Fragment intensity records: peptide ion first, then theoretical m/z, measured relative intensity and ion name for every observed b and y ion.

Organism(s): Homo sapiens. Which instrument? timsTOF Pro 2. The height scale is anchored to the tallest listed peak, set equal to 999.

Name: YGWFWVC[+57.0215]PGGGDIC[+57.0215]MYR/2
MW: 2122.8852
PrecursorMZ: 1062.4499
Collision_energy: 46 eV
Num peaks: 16
407.171 747 b3
469.223 630 y3
554.240 360 b4
629.253 99 y4
740.319 747 b5
742.337 855 y5
839.388 603 b6
914.386 684 y7
971.407 603 y8
999.418 567 b7
1028.429 531 y9
1125.482 513 y10
1267.535 558 b11
1285.512 396 y11
1384.581 999 y12
1570.660 270 y13

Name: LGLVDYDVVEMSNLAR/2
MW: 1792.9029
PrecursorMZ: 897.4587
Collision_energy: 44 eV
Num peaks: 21
284.197 797 b3
359.240 255 y3
383.265 408 b4
473.283 183 y4
498.292 341 b5
560.315 197 y5
661.356 552 b6
691.356 850 y6
776.383 778 b7
820.398 836 y7
875.451 331 b8
919.467 999 y8
974.519 283 b9
1018.535 807 y9
1103.562 312 b10
1133.562 447 y10
1234.602 139 b11
1296.625 615 y11
1411.652 538 y12
1510.721 135 y13
1548.761 269 b14

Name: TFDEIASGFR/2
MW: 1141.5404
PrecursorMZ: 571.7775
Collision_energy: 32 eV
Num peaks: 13
249.123 56 b2
322.187 54 y2
364.150 61 b3
379.209 141 y3
466.241 170 y4
493.193 121 b4
537.278 90 y5
606.277 24 b5
650.362 488 y6
677.314 27 b6
779.405 42 y7
894.432 999 y8
1041.500 42 y9